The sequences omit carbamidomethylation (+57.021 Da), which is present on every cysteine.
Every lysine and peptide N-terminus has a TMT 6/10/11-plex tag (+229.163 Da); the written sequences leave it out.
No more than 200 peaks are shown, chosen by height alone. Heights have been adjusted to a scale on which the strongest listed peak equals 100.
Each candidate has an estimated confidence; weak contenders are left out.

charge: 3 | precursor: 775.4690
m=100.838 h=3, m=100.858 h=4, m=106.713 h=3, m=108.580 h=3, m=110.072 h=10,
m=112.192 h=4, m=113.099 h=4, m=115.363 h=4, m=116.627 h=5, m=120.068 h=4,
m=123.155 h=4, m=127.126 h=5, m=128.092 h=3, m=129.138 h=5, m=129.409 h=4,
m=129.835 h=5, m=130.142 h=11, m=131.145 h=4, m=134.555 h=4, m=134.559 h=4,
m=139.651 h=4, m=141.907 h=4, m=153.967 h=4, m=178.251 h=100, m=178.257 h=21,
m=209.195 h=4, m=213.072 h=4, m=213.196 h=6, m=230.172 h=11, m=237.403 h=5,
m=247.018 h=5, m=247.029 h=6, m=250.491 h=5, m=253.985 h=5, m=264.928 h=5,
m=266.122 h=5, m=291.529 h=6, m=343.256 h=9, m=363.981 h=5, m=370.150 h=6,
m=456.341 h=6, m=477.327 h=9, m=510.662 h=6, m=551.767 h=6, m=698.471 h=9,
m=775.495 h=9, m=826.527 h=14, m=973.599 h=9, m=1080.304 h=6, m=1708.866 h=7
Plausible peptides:
* ILLEQFPQIHTALNTK | 90%
Modifications: only the fixed ones; Calculated mass: 2323.3669 Da; Explained intensity: 26%; From protein: Transcriptional regulator, TetR family (Dhaf_2656, B8FW70); Species: Desulfitobacterium hafniense; Measured neutral mass: 2323.385 Da; Order not fixed by the main ion series: L3-E4, P7-N14, T15-K16
Identified fragments: b5 at 826.527, tag ion at 230.172, tag reporter at 130.142, H immonium at 110.072, b1 at 343.256, b6 at 973.599, y2 at 477.327, b4 at 698.471, b2 at 456.341, tag reporter at 129.138, tag reporter at 127.126, tag reporter at 131.145

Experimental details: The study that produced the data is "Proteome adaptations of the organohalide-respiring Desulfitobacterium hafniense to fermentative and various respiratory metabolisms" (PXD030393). The sample was sourced from Desulfitobacterium hafniense DCB-2. Conditions of this sample: strain: DCB-2; material: cells; extract: OFF-Gel peptide fraction; fraction: 09. Enzymatic digestion was performed using trypsin. Data were collected with HCD fragmentation on Orbitrap Fusion Lumos.